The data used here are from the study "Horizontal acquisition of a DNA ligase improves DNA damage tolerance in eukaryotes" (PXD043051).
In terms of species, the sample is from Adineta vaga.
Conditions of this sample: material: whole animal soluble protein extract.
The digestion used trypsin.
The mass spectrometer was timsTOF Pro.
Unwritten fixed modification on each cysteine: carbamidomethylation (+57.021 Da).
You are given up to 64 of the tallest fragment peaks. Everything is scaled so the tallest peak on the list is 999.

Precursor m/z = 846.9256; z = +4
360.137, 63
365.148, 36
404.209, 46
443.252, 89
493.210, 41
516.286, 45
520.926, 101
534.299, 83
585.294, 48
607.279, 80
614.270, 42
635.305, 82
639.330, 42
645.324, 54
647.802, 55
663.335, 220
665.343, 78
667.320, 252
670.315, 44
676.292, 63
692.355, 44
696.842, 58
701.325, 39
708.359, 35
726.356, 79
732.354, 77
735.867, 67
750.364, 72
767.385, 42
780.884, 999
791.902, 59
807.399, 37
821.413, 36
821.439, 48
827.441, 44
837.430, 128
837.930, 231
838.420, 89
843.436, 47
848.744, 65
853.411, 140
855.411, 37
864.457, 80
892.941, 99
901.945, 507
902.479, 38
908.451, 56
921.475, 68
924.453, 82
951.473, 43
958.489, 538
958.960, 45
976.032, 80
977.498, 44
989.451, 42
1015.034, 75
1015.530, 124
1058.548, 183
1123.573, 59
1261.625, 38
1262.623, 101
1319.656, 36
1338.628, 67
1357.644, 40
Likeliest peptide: LFTTAESLGGYESLIELPAVMTHASVPEEHR
Estimated confidence: 99%
Mods: none; Molecular formula: C150H234N38O49S; Theoretical neutral mass: 3383.6708 Da; Precursor error: +0.7 ppm; Cleavages seen: 16 of 30; Precursor neutral mass: 3383.673 Da
Interpreted peaks:
667.320  y5
853.411  y7 +SV
924.453  y8 +A
696.842  y12^2
732.354  y13^2 +A
780.884  y14^2 +P
520.926  y14^3
837.430  y15^2 +L
901.945  y16^2 +E
958.489  y17^2 +I
639.330  y17^3
1015.034  y18^2 +L
1058.548  y19^2 +S
1261.625  y23^2
534.299  b5
663.335  b6 +E
750.364  b7 +S
977.498  b10 +LGG
892.941  y16-H2O^2
516.286  b5-H2O
645.324  b6-H2O
1338.628  b13-H2O
443.252  internal-ESLI
837.930  y15^2 M+1
1015.530  y18^2 M+1